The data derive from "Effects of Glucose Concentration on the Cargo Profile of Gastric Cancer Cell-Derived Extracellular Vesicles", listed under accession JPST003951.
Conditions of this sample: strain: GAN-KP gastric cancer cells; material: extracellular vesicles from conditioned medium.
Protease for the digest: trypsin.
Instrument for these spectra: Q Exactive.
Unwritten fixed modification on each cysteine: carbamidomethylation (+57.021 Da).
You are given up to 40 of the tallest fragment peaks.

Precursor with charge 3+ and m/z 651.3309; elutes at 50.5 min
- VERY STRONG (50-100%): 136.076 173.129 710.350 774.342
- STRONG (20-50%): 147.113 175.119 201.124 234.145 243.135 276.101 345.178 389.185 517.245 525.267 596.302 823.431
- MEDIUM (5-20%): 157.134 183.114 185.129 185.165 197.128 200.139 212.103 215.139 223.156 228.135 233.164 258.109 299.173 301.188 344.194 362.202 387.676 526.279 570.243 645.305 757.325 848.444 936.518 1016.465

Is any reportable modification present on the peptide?
The answer is yes: oxidation on M1.

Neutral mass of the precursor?
It is 1950.971 Da, since (m/z − 1.00728) × 3 gives that value.

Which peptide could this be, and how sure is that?
M[Oxidation]QLQQELELLNAYQSK
Conf.: 99%

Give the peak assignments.
immonium Y at 136.076, y1 at 147.113, LN-CO internal at 200.139, b2-CH4SO at 212.103, EL-CO internal at 215.139, LN internal at 228.135, y2 at 234.145, EL internal at 243.135, QE internal at 258.109, b2 at 276.101, LNA internal at 299.173, y3-H2O at 344.194, y3-NH3 at 345.178, y3 at 362.202, b3 at 389.185, b4 at 517.245, y4 at 525.267, y5 at 596.302, b5 at 645.305, y6 at 710.350, b6-NH3 at 757.325, b6 at 774.342, y7 at 823.431, y8 at 936.518, b8 at 1016.465

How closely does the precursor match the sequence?
The theoretical m/z is 651.3313, which gives an error of -0.6 ppm.